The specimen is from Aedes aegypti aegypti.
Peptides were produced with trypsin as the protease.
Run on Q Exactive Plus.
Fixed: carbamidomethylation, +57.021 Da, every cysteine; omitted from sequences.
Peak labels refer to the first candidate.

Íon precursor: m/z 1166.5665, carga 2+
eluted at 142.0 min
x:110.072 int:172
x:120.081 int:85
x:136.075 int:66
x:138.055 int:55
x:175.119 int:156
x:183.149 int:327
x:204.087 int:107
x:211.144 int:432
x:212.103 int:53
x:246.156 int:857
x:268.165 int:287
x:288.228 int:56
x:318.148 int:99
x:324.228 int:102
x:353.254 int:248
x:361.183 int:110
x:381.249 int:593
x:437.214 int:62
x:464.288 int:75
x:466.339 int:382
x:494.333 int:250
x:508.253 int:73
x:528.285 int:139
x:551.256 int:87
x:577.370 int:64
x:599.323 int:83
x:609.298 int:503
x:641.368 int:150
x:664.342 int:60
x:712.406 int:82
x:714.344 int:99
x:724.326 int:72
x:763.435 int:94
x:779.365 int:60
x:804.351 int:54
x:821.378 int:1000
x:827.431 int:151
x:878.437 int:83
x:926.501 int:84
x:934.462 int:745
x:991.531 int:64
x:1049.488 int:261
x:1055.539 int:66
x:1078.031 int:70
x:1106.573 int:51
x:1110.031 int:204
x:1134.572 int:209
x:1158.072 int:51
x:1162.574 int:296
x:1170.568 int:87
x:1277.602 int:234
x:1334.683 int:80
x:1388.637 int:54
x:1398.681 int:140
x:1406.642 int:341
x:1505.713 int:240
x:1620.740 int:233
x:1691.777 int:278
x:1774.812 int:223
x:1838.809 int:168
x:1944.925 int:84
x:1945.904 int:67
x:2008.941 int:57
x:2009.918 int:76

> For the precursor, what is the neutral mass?
From (m/z − 1.00728) × 2 we get 2331.118 Da.

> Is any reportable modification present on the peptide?
Yes, it carries oxidation on M6.

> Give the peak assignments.
imm. F at 120.081 | y(1)+ at 175.119 | a(2)+ at 183.149 | b(2)+ at 211.144 | y(2)+ at 246.156 | internal-PLG at 268.165 | internal-GIM[+15.9949] at 318.148 | b(3)+ at 324.228 | a(4)+ at 353.254 | y(3)+ at 361.183 | b(4)+ at 381.249 | a(5)+ at 466.339 | b(5)+ at 494.333 | y(4)+ at 508.253 | internal-PLGIM[+15.9949] at 528.285 | b(6)-CH4SO+ at 577.370 | internal-PLGIM[+15.9949]A at 599.323 | y(5)+ at 609.298 | b(6)+ at 641.368 | b(7)+ at 712.406 | y(6)+ at 724.326 | b(8)-CH4SO+ at 763.435 | y(7)-NH3+ at 804.351 | y(7)+ at 821.378 | b(8)+ at 827.431 | b(9)+ at 926.501 | y(8)+ at 934.462 | y(9)+ at 1049.488 | b(10)+ at 1055.539 | y(20)-CH4SO++ at 1078.031 | b(11)-CH4SO+ at 1106.573 | y(20)++ at 1110.031 | parent-CH4SO++ at 1134.572 | y(10)+ at 1162.574 | b(11)+ at 1170.568 | y(11)+ at 1277.602 | b(13)-CH4SO+ at 1334.683 | y(12)-H2O+ at 1388.637 | b(13)+ at 1398.681 | y(12)+ at 1406.642 | y(13)+ at 1505.713 | y(14)+ at 1620.740 | y(15)+ at 1691.777 | y(16)-CH4SO+ at 1774.812 | y(16)+ at 1838.809 | y(18)-CH4SO+ at 1944.925

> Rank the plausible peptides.
LPLGIM[+15.9949]ADVEDLDLPDTFDAR (99%)

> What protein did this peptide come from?
AAEL007585-PA (AaeL_AAEL007585, Q171M0), residues 112 to 132; number of other genes with the same peptide: 3.

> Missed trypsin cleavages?
Zero missed sites.

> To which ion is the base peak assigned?
The peak at m/z 821.378 belongs to y(7)+, i.e. the last 7 residues (PDTFDAR), charge 1+.